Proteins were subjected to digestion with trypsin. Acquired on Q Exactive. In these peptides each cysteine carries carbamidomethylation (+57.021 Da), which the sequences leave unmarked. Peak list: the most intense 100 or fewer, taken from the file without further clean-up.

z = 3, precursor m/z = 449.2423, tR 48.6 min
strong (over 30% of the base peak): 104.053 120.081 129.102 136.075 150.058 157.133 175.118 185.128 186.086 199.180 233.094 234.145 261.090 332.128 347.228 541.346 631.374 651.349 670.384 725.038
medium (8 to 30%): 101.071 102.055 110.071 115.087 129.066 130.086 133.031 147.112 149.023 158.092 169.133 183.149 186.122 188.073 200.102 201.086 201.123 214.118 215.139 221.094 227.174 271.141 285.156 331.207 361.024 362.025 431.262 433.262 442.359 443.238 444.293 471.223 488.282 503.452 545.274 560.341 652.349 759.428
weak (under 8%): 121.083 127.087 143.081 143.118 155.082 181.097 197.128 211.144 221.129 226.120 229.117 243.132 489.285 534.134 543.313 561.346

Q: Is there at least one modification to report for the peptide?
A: No, there is none to report.

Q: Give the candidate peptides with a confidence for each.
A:
1. AIMEAAGAANVLSK (99%)

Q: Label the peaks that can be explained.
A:
- 147.112: y1+
- 234.145: y2+
- 347.228: y3+
- 560.341: y5+
- 631.374: y6+
- 759.428: y8+
- 185.128: b2+
- 129.102: y1-H2O+
- 130.086: y1-NH3+
- 215.139: y4-NH3++
- 543.313: y5-NH3+
- 157.133: a2+
- 443.238: p-H2O+++
- 200.102: int. AAG
- 271.141: int. AAGA
- 285.156: int. ANV
- 332.128: int. MEA
- 102.055: immonium E
- 104.053: immonium M
- 561.346: y5+ 13C
Another precursor seems to contribute: LLEPLGVR (2+, m/z 448.78): y1+ 175.118, b2+ 227.174, y3+ 331.207, y4+ 444.293, y5+ 541.346, y6+ 670.384